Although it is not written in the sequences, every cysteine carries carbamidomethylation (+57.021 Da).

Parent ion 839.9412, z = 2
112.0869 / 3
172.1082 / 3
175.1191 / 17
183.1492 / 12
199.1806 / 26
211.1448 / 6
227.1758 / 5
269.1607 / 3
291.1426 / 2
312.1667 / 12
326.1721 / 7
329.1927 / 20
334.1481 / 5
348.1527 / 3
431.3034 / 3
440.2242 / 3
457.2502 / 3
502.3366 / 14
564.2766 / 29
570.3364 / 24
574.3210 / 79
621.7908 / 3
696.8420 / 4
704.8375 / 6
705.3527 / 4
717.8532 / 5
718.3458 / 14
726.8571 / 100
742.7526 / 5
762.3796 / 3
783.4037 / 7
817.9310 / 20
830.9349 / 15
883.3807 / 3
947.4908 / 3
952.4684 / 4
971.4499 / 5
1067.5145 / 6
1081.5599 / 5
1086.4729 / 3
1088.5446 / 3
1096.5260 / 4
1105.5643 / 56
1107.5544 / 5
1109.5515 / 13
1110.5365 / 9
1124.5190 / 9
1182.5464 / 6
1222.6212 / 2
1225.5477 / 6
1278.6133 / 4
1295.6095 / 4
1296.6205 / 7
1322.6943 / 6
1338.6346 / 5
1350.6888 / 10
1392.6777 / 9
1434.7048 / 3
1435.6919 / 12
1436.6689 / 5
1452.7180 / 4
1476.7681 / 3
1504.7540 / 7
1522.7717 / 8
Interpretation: LIPLDGTFTEIQPGR + a sodium ion in place of a proton (+21.982 Da) (site open)
Posterior probability: 90%
Measured neutral mass: 1677.868 Da
Peak annotations: 726.8571: y13^2, 574.3210: b5, 1105.5643: y10, 199.1806: a2, 570.3364: y5, 329.1927: y3, 175.1191: y1, 830.9349: precursor-18^2, 718.3458: y13-17^2, 1109.5515: b10, 1435.6919: y13-17, 183.1492: internal-IP-28, 312.1667: y3-17, 1350.6888: b12, 783.4037: y14^2, 1504.7540: b14, 1322.6943: a12, 1225.5477: y11-17, 211.1448: internal-IP, 227.1758: b2, 1081.5599: a10, 717.8532: y13-18^2, 1338.6346: y12-17, 1452.7180: y13, 1434.7048: y13-18, 947.4908: y8, 621.7908: y11^2, 1088.5446: y10-17, 457.2502: y4, 112.0869: imm R-17, 440.2242: y4-17, 348.1527: internal-PLD[Cation:Na], 1476.7681: a14, 1222.6212: b11

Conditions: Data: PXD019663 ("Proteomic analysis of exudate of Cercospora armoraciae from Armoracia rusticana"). The sample comes from Cercospora armoraciae. The digesting enzyme was trypsin. Acquired on Orbitrap Fusion Lumos.